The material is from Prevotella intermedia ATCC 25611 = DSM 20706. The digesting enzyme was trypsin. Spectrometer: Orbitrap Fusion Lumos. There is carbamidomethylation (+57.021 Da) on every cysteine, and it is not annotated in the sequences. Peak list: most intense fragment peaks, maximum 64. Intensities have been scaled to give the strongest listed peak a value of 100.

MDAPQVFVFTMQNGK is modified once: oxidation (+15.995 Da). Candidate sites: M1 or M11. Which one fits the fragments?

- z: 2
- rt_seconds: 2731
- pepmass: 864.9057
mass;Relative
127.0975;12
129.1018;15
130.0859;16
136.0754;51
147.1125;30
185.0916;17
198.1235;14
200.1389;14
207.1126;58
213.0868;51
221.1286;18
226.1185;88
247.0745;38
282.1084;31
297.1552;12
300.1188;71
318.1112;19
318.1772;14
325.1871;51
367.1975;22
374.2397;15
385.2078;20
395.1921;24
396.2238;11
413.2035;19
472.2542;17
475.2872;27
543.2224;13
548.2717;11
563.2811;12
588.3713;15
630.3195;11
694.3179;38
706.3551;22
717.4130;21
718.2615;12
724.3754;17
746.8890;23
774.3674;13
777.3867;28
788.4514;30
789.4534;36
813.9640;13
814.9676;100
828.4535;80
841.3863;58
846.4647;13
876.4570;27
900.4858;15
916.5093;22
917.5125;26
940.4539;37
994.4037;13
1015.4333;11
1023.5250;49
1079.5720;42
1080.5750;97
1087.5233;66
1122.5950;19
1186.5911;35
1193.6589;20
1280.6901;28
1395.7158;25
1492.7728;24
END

Judged by y6 at 694.3179, y7 at 841.3863 and y9 at 1087.5233, the fit is to M11 and not to M1. The peptide is MDAPQVFVFTM(+15.99)QNGK; the site is M11.

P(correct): 99%
Peak annotations: 129.1018 = y1-18, 130.0859 = y1-17, 147.1125 = y1, 247.0745 = b2, 297.1552 = int APQ, 318.1112 = b3, 318.1772 = y3, 325.1871 = int PQV, 396.2238 = int APQV, 472.2542 = int PQVF, 543.2224 = b5, 630.3195 = y6-64, 694.3179 = y6, 706.3551 = y12^2, 777.3867 = y7-64, 841.3863 = y7, 876.4570 = y8-64, 940.4539 = y8, 1023.5250 = y9-64, 1087.5233 = y9, 1122.5950 = y10-64, 1186.5911 = y10
Likely interfering peptide: AYPDSIYQAELTNIK, charge 2, m/z 863.44; its peaks: 374.2397 = y3, 475.2872 = y4, 588.3713 = y5, 717.4130 = y6, 788.4514 = y7, 916.5093 = y8, 1079.5720 = y9